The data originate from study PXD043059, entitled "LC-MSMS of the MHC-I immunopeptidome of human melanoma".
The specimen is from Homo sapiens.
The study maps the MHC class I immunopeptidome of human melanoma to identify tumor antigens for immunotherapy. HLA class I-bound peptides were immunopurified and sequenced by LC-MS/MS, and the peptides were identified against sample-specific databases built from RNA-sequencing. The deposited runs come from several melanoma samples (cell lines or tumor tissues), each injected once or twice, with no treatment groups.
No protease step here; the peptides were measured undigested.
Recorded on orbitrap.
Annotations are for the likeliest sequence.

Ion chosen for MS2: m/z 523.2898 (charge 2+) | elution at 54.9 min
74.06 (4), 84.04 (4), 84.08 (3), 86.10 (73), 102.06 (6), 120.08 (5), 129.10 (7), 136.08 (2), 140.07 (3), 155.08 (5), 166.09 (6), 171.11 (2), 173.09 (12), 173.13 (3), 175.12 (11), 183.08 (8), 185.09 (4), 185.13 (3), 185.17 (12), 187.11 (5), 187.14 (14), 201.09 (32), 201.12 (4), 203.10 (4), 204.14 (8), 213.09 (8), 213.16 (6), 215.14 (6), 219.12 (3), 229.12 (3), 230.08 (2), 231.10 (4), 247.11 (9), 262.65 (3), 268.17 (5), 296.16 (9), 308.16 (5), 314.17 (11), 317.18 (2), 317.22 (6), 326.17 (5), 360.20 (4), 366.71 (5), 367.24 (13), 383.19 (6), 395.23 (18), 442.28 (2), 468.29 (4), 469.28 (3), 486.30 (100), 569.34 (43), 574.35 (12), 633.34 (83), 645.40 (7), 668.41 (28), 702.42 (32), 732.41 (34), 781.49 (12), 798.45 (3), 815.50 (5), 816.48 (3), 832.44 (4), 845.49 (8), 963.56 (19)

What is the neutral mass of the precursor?
The m/z less the proton mass (1.00728), all multiplied by 2, is 1044.565 Da.

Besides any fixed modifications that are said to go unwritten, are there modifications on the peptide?
Yes. Mods: oxidation on M5.

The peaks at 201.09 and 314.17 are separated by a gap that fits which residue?
It works out to 113.08, which fits leucine or isoleucine (L/I) (residue mass 113.08).

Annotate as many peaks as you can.
y1 = 175.12, y4 = 486.30, y5 = 633.34, y5++ = 317.18, y6 = 732.41, y6++ = 366.71, y7 = 845.49, b2 = 201.09, b3 = 314.17, y4-H2O = 468.29, y4-NH3 = 469.28, y5-CH4SO = 569.34, y6-CH4SO = 668.41, y7-CH4SO = 781.49, b2-H2O = 183.08, b3-H2O = 296.16, b4-H2O = 395.23, a1 = 102.06, a2 = 173.09, int AL = 185.13, int LV-CO = 185.17, int TL-CO = 187.14, int LV = 213.16, int TL = 215.14, int VM(+15.99)-CO = 219.12, int VM(+15.99) = 247.11, int LVM(+15.99) = 360.20, immonium T = 74.06, immonium E-H2O = 84.04, immonium L/I = 86.10

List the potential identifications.
EALVM(+15.99)PTLR
Probability correct: 0.99

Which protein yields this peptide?
Serine/threonine-protein phosphatase 2A 65 kDa regulatory subunit A alpha isoform (PPP2R1A, P30153), residues 241 to 249.